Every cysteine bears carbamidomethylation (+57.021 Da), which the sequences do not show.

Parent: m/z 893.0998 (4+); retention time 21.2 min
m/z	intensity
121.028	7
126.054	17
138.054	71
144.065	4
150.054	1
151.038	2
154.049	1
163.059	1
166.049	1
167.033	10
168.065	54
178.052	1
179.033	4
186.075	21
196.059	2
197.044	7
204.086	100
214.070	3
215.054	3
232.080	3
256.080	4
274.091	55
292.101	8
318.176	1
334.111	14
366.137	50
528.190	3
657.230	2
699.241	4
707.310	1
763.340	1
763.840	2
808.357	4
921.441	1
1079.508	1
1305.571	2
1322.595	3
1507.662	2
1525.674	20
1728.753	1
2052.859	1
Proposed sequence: ENGTITTNEMGR plus an N-glycan near 2246 Da; its composition is open, taking the precursor as the M+1 isotope peak
Estimated confidence: 90%
Precursor neutral mass: 3568.370 Da
Labelled peaks:
121.028	7	?
126.054	17	?
138.054	71	oxonium HexNAc fragment
144.065	4	oxonium HexNAc fragment
150.054	1	?
151.038	2	?
154.049	1	?
163.059	1	?
166.049	1	?
167.033	10	?
168.065	54	oxonium HexNAc-2H2O
178.052	1	?
179.033	4	?
186.075	21	oxonium HexNAc-H2O
196.059	2	?
197.044	7	?
204.086	100	oxonium HexNAc
214.070	3	?
215.054	3	?
232.080	3	?
256.080	4	?
274.091	55	oxonium NeuAc-H2O
292.101	8	oxonium NeuAc
318.176	1	?
334.111	14	?
366.137	50	oxonium HexHexNAc
528.190	3	oxonium Hex2HexNAc
657.230	2	oxonium HexHexNAcNeuAc
699.241	4	?
707.310	1	y(6)
763.340	1	Y1²⁺
763.840	2	Y1²⁺ iso1
808.357	4	y(7)
921.441	1	y(8)
1079.508	1	y(10)
1305.571	2	?
1322.595	3	Y0
1507.662	2	?
1525.674	20	Y1
1728.753	1	Y2
2052.859	1	Y4

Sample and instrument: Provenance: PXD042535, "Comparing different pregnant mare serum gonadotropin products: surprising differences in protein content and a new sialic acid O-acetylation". The sample was obtained from Equus caballus. Conditions of this sample: material: pregnant mare serum gonadotropin product; product: company B. Proteolysis was carried out with trypsin. The peptides were measured on Q Exactive.